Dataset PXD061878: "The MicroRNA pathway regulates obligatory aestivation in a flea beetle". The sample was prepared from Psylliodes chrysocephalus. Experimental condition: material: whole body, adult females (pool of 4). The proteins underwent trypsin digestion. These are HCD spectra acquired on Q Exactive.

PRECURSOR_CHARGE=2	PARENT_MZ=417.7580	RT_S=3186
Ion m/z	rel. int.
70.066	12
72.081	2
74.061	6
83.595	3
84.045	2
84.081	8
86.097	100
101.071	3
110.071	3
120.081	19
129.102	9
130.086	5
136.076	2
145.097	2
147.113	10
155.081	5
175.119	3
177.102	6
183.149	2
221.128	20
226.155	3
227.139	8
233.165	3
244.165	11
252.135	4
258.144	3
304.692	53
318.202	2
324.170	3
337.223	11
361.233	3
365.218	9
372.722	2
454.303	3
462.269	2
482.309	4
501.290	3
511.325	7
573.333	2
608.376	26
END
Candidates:
1. [Acetyl]-ALPGPLPK 99%
Modified residues: acetylation on the N-terminus
Theoretical neutral mass: 833.5011 Da
Intensity explained: 72%
Cleavages seen: 6 of 7
Source protein: Peptidase M20 dimerisation domain-containing protein (PSYICH_LOCUS504, A0A9P0CKF8)
Residues: 2-9
Protein's organism: Psylliodes chrysocephalus
Observed mass: 833.501 Da
Assigned peaks: immonium P = 70.07 | immonium K-NH3 = 84.08 | immonium L/I = 86.10 | y1-H2O+ = 129.10 | y1-NH3+ = 130.09 | y1+ = 147.11 | internal PG = 155.08 | y2-H2O+ = 226.16 | b2+ = 227.14 | y2+ = 244.17 | internal PGP = 252.14 | y6++ = 304.69 | y7++ = 361.23 | internal LPGP = 365.22 | y4+ = 454.30 | internal PGPLP = 462.27 | y5+ = 511.33 | y6+ = 608.38